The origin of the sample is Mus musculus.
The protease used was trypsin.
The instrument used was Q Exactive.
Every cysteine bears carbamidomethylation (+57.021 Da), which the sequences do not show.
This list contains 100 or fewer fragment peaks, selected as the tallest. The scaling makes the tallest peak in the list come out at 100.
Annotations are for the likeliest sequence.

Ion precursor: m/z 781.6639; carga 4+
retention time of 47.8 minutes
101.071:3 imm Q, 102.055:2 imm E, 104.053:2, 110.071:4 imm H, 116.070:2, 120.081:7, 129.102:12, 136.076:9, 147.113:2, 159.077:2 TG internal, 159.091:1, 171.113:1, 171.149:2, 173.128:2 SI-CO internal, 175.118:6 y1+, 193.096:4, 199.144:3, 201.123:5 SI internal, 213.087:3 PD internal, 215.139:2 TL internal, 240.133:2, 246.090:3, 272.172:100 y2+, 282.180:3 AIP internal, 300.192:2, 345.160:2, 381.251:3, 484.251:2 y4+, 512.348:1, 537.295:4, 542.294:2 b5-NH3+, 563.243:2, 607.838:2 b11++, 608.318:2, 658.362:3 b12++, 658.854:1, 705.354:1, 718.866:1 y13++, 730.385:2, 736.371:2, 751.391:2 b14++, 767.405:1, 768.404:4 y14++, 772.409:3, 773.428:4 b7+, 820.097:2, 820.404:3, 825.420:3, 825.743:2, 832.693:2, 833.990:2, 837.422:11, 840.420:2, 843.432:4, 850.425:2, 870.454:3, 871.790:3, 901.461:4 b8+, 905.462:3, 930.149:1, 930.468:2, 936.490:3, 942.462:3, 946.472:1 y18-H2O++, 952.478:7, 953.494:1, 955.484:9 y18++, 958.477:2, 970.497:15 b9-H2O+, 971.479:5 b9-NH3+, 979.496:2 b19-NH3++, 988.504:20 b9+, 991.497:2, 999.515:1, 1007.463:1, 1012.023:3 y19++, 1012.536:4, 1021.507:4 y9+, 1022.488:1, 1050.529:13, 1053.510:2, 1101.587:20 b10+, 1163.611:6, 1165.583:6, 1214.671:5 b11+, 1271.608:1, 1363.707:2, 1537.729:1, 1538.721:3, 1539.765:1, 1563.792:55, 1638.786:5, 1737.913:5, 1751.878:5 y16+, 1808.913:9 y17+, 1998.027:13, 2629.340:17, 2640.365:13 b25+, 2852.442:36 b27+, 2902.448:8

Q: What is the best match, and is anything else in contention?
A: {"STTLRVDQSILTGESVSVTKHTDAIPDPR": "very strong"}

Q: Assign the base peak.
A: Ion y2+ is the peak at m/z 272.172: the last 2 residues (PR), charge 1+.

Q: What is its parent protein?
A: Sarcoplasmic/endoplasmic reticulum calcium ATPase 3 (Atp2a3, Q64518), residues 170 to 198.

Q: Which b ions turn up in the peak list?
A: b7, b8, b9, b10, b11, b12, b14, b25 and b27.

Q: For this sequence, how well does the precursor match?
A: From the calculated m/z, 781.6625, an error of +1.8 ppm follows.